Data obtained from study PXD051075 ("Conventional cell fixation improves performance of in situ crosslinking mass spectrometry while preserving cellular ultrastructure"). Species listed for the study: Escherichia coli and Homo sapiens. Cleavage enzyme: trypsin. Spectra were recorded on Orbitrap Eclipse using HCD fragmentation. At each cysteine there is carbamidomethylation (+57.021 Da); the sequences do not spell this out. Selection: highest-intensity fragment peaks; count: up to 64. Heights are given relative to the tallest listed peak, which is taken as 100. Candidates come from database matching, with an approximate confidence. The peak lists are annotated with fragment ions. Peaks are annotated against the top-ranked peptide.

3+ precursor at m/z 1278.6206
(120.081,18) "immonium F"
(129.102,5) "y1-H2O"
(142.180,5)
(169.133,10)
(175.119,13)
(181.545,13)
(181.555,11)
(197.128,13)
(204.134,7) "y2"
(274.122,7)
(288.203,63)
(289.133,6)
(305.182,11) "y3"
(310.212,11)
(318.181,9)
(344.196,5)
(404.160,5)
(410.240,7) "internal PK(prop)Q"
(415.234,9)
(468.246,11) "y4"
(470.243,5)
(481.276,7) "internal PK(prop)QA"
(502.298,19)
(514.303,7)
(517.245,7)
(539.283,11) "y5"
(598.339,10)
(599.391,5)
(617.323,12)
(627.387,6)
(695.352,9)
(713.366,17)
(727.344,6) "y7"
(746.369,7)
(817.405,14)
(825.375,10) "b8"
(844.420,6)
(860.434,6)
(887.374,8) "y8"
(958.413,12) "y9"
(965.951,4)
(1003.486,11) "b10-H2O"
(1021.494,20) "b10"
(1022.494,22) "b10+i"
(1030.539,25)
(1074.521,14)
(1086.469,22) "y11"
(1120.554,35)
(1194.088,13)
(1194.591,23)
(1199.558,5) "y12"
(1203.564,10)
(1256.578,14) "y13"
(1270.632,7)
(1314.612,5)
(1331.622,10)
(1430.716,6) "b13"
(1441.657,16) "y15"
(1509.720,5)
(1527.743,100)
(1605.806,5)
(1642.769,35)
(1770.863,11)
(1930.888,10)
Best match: ISSDLDGHPVPK(prop)QAFTDVATGSLGQGLGAACGMAYTGK (0.40)
Neutral mass: 3832.840 Da